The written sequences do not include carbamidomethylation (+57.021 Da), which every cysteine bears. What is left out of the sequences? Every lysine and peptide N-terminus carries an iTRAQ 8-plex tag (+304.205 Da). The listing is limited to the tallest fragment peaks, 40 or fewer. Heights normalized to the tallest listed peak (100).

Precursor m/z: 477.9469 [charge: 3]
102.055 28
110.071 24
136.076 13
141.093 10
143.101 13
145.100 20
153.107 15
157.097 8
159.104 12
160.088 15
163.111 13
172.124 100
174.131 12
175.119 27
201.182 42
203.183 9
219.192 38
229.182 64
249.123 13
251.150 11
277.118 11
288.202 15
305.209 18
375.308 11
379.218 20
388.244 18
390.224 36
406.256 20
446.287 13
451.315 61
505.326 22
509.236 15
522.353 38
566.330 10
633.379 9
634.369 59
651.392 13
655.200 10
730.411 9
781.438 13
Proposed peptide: TVEFEAK, probability 99%
Modified residues: only the fixed ones | Chemical formula: C51[13C]14H106N14[15N]2O19 | Calculated mass: 1430.8231 Da | Precursor mass error: -2.9 ppm | Explained intensity: 31% | Cleavages seen: 6 of 6 | Neutral mass: 1430.819 Da | Order not fixed by the main ion series: none
Interpreted peaks:
451.32: y1
522.35: y2
651.39: y3
406.26: b1
505.33: b2
634.37: b3
781.44: b4
633.38: y3-H2O
102.06: imm(E)
305.21: whole tag

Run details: Species of origin: Penaeus vannamei. Sample details: material: hepatopancreas; treatment: white spot syndrome virus infection; time: 12 h post infection. The proteins were cleaved with trypsin. Data were collected on Q Exactive HF.